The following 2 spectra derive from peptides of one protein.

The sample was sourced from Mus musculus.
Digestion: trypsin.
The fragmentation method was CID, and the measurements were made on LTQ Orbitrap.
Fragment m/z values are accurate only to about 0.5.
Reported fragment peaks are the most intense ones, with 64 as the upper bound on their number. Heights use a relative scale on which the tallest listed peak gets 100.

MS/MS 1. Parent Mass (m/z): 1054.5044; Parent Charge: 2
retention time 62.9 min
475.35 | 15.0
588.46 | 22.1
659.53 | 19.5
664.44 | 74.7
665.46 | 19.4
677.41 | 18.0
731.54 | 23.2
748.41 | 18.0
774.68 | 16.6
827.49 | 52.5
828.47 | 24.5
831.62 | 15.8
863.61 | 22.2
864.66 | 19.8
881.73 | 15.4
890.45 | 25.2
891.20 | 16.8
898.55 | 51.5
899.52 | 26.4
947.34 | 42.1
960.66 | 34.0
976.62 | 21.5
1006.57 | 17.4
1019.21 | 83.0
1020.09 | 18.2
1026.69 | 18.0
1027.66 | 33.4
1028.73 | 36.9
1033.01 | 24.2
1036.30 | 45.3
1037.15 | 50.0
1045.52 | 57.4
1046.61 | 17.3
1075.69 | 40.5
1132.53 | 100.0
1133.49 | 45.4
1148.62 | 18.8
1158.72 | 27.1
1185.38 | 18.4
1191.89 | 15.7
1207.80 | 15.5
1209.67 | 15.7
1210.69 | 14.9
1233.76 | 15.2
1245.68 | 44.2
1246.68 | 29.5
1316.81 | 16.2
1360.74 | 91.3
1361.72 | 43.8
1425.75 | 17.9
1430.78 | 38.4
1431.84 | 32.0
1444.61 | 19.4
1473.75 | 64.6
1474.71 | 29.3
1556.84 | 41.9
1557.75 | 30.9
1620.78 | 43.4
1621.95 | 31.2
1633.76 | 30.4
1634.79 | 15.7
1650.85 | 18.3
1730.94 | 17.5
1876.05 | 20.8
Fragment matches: {"y10": 1132.53, "y12": 1360.74, "y13": 1473.75, "precursor-H2O++": 1045.52, "y10 isotope": 1133.49, "y11": 1245.68, "y12 isotope": 1361.72, "y14": 1620.78, "y17++": 947.34, "y9": 1075.69, "y8": 960.66, "y14 isotope": 1621.95, "b15": 1633.76, "y11 isotope": 1246.68, "y13 isotope": 1474.71, "b7-NH3": 731.54, "b8": 863.61, "y5": 588.46, "b9": 976.62, "b11": 1148.62, "b7": 748.41, "y7": 831.62, "b15 isotope": 1634.79, "y4": 475.35}
Putative IDs:
1. SQNSAFLDLGDENEIQLSK 90%

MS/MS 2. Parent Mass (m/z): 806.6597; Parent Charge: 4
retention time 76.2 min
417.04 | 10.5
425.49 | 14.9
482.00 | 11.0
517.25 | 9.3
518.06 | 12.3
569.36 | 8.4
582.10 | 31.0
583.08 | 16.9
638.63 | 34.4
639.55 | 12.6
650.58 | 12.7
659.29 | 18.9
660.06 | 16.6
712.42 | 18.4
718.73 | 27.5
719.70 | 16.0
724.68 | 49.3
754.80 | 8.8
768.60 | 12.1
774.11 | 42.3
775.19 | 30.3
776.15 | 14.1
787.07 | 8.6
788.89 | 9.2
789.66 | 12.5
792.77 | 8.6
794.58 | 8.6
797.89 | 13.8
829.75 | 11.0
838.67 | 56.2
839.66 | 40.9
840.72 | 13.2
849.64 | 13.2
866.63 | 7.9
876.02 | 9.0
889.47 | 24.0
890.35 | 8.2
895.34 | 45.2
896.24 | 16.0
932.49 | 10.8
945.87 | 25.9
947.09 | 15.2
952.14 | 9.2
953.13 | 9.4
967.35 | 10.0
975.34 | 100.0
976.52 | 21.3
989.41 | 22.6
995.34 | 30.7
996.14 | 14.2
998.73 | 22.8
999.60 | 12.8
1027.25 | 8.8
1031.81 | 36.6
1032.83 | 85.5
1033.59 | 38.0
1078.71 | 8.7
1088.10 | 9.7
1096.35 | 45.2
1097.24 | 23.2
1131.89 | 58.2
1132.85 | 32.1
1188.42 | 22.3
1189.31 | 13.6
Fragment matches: {"y16++": 975.34, "y26+++": 1032.83, "y19++": 1131.89, "y14++": 838.67, "y15++": 895.34, "y18++": 1096.35, "y13++": 774.11, "y17++": 1031.81, "b11++": 638.63, "b10++": 582.10, "y20++ or y10-H2O": 1188.42, "b6": 712.42, "b7++": 425.49, "b7": 849.64, "y16+++": 650.58, "b8++": 482.00, "b9++ or b13+++": 517.25, "y22+++": 876.02, "y5": 569.36}
Putative IDs:
1. KLEEVLHLAELC(cam)IEVLQQNEEHHAEGR 99%

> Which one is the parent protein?
Calcium-dependent secretion activator 2 (Cadps2, Q8BYR5).

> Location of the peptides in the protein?
SQNSAFLDLGDENEIQLSK (343-361), KLEEVLHLAELCIEVLQQNEEHHAEGR (837-863).

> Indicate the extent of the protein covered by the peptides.
46 of 1297 residues; coverage 4%.